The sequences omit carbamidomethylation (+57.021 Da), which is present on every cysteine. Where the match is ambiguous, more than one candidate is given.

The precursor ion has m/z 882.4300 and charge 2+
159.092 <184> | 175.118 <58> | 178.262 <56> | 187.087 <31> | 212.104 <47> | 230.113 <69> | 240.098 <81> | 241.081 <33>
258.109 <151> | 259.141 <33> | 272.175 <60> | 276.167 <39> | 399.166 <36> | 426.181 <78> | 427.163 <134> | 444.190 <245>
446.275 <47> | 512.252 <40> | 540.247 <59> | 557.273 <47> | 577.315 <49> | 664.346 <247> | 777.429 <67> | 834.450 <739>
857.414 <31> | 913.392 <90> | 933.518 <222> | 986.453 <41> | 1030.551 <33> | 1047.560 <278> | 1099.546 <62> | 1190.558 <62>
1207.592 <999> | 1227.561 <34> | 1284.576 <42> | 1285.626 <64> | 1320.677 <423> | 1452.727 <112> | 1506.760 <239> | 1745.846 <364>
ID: QEWICNVGISMGLTR
Assignment confidence: 0.99
Not ruled out: nothing close
Mods: only the fixed ones | Molecular formula: C75H122N22O23S2 | Theoretical neutral mass: 1762.8495 Da | Share of listed intensity explained: 82% | Bonds covered: 12 of 14 | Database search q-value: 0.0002 | Protein: Guanine nucleotide-binding protein-like 3 (Gnl3, Q8CI11) | Position in protein: 271-285 | Taxon: Mus musculus
Peak labels:
  175.118 y1+
  276.167 y2+
  446.275 y4+
  577.315 y5+
  664.346 y6+
  777.429 y7+
  834.450 y8+
  933.518 y9+
  1047.560 y10+
  1207.592 y11+
  1320.677 y12+
  1506.760 y13+
  258.109 b2+
  444.190 b3+
  557.273 b4+
  259.141 y2-NH3+
  1190.558 y11-NH3+
  240.098 b2-H2O+
  241.081 b2-NH3+
  426.181 b3-H2O+
  427.163 b3-NH3+
  540.247 b4-NH3+
  913.392 b7-NH3+
  230.113 a2+
  159.092 immonium W

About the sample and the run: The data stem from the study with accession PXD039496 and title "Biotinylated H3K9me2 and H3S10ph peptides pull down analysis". Species of origin: Mus musculus. Mouse spermatogonial stem cells were differentiated in vitro for 48 h by co-culture with testicular somatic cells, and lysates were used for pull-down with biotinylated histone H3 peptides. Unmodified H3, H3K9me2 and H3S10ph peptide baits (three replicates each) were compared to identify modification-specific binding proteins. The protein sample was treated with trypsin for digestion. The mass spectrometer was Orbitrap Fusion Lumos. Charge deconvolution was applied to those fragments whose charge was readable.